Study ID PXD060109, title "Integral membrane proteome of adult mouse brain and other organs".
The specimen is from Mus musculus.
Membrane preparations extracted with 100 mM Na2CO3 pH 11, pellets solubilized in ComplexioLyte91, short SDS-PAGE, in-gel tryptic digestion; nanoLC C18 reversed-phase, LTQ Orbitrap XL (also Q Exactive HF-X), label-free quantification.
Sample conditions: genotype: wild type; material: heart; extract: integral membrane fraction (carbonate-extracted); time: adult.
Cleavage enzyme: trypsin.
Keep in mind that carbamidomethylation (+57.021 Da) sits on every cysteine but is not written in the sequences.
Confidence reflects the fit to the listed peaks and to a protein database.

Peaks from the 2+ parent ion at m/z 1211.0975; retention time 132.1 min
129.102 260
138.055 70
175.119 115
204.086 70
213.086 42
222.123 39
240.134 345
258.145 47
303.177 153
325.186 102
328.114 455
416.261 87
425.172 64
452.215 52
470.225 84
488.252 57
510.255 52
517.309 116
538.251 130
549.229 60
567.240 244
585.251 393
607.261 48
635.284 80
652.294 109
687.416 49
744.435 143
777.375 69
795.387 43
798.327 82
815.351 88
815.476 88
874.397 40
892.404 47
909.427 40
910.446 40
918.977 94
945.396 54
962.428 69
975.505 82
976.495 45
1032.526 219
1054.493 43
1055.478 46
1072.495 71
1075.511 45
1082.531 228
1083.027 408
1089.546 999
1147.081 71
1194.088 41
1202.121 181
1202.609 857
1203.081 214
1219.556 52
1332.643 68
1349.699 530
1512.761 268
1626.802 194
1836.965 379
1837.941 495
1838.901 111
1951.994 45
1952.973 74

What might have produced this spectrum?
EKPDDPLNYFIGGCAGGLTLGAR
Estimated probability: 0.99
Alternatives: n/a

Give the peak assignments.
| m/z | ion |
|---|---|
| 175.119 | y1 |
| 213.086 | PD internal |
| 240.134 | b2-H2O |
| 258.145 | b2 |
| 303.177 | y3 |
| 325.186 | PLN internal |
| 328.114 | PDD internal |
| 416.261 | y4 |
| 452.215 | b4-H2O |
| 470.225 | b4 |
| 488.252 | PLNY internal |
| 517.309 | y5 |
| 538.251 | PDDPL internal |
| 567.240 | b5-H2O |
| 585.251 | b5 |
| 652.294 | PDDPLN internal |
| 687.416 | y7 |
| 744.435 | y8 |
| 777.375 | b7-H2O |
| 795.387 | b7 |
| 815.476 | y9 |
| 892.404 | b8-NH3 |
| 909.427 | b8 |
| 918.977 | y18(2+) |
| 975.505 | y10 |
| 976.495 | y19(2+) |
| 1032.526 | y11 |
| 1054.493 | b9-H2O |
| 1055.478 | b9-NH3 |
| 1072.495 | b9 |
| 1082.531 | y21(2+) |
| 1083.027 | y21(2+) iso1 |
| 1089.546 | y12 |
| 1219.556 | b10 |
| 1332.643 | b11 |
| 1349.699 | y14 |
| 1512.761 | y15 |
| 1626.802 | y16 |

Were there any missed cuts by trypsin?
It has none.

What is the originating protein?
NADH dehydrogenase [ubiquinone] 1 alpha subcomplex subunit 11 (Ndufa11, Q9D8B4), residues 82 to 104.

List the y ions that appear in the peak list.
y1, y3, y4, y5, y7, y8, y9, y10, y11, y12, y14, y15, y16, y18, y19 and y21.

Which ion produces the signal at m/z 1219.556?
Ion b10 is the peak at m/z 1219.556: the first 10 residues (EKPDDPLNYF), charge 1+.